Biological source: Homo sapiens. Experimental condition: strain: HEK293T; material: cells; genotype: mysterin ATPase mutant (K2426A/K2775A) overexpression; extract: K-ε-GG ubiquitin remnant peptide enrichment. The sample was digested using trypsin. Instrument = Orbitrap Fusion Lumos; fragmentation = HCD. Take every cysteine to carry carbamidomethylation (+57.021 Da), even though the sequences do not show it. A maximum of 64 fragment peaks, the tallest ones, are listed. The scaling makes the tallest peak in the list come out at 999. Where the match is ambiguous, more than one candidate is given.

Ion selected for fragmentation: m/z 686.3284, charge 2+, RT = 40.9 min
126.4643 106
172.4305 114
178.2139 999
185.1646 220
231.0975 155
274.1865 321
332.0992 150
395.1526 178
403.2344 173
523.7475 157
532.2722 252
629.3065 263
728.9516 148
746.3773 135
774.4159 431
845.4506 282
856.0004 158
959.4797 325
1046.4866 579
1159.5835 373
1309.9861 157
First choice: [Gln->pyro-Glu]-QATENAK[GG]EEVR, secure
Mods: cyclisation to pyroglutamate on the N-terminus and a diglycine remnant of ubiquitin on K7
Formula: C55H90N18O23
Intensity explained: 35%
Bonds covered: 6 of 10
Protein match: Elongation factor 1-gamma (EEF1G, P26641)
Position in protein: 126-136
Protein's organism: Homo sapiens
Labelled peaks: 274.1865 = y2 | 395.1526 = b4-H2O | 403.2344 = y3 | 532.2722 = y4 | 774.4159 = y5 | 845.4506 = y6 | 959.4797 = y7